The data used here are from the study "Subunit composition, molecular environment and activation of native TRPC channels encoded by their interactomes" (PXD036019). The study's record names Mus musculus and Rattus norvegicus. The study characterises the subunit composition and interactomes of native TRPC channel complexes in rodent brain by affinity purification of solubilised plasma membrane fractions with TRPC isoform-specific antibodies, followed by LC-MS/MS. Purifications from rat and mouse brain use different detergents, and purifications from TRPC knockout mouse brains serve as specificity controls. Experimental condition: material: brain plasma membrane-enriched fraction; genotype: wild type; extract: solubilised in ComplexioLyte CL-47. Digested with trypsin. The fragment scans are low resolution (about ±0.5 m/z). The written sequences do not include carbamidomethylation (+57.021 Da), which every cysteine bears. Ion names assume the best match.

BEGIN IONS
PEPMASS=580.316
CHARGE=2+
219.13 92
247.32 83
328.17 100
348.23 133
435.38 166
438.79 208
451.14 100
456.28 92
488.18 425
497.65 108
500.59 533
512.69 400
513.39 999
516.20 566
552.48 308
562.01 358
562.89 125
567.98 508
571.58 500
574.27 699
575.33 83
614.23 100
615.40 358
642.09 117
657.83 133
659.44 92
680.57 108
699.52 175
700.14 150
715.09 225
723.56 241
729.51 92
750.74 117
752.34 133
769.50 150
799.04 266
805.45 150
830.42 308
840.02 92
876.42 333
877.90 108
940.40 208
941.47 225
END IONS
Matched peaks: none
Plausible peptides: no peptide assigned
Precursor neutral mass: 1158.617 Da